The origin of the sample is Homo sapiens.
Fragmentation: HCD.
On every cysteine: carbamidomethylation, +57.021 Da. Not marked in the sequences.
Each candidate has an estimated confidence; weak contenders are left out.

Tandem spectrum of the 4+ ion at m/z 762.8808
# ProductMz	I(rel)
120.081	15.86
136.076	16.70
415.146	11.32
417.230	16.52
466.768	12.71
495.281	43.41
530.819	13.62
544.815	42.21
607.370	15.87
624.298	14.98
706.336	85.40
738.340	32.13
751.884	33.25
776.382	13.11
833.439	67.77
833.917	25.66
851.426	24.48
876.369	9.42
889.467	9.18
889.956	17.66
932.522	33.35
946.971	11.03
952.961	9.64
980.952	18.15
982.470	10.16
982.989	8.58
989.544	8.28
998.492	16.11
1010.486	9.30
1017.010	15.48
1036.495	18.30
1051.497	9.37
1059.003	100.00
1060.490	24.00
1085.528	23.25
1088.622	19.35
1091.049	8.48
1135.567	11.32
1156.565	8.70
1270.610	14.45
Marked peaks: 624.30 y5, 738.34 y6 +N, 851.43 y7 +I, 998.49 y8 +F, 1085.53 y9 +S, 1156.57 y10 +A, 1270.61 y11 +N, 980.95 y17++, 1059.00 y19++ +GV, 607.37 b5, 932.52 b8 +PVE, 466.77 b8++, 989.54 b9 +G, 495.28 b9++, 1088.62 b10 +V, 544.82 b10++, 751.88 b14++, 889.96 b16++ +YI, 946.97 b17++ +N, 120.08 b2-NH3++, 1017.01 b19-H2O++, 415.15 internal PDSD, 136.08 Y immonium
Leading candidate: RVHLTPVEGVPDSDYINASFINGYQEK - 90%
Modified residues: none
Calculated mass: 3047.4989 Da
Precursor error: -1.6 ppm
Protein match: Receptor-type tyrosine-protein phosphatase alpha (PTPRA, P18433)
Protein positions: 281-307
Organism: Homo sapiens
Observed mass: 3047.494 Da